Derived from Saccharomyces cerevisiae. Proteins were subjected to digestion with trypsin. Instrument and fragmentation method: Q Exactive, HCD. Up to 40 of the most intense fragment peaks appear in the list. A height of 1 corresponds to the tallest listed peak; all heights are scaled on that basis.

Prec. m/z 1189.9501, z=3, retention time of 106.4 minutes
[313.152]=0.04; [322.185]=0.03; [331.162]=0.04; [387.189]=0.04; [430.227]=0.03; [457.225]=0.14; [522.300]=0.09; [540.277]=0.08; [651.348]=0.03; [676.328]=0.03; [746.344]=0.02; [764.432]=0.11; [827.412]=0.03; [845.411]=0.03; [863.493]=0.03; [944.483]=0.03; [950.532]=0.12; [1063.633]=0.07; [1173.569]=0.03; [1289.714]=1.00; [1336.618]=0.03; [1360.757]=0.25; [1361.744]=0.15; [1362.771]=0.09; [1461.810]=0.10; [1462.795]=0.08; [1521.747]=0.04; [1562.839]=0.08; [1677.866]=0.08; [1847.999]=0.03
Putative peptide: GSSVVGAGMVVNDYLAVTGLDTTAPELSVIESIFR (firm)
Calculated mass: 3566.8178 Da; Backbone bonds with an ion: 20 of 34; From protein: Eukaryotic translation initiation factor 6 (TIF6, Q12522); Protein positions: 189-223; Species: Saccharomyces cerevisiae; Observed mass: 3566.828 Da; Residues the ladder does not order: G1-V4, G6-M9, N12-D13, L15-T18, G19-L20, P25-E26, S32-I33, F34-R35
Fragment matches:
1289.714	y11
1360.757	y12
950.532	y8
764.432	y6
1461.810	y13
522.300	y4
540.277	b7-H2O
1677.866	y15
1562.839	y14
1063.633	y9
387.189	int(TGLD)
313.152	b4-H2O
331.162	b4
1173.569	b13
430.227	b5
944.483	b11
1847.999	y17
1336.618	b14
827.412	b10-H2O
845.411	b10
322.185	y2
863.493	y7
651.348	y5
746.344	b9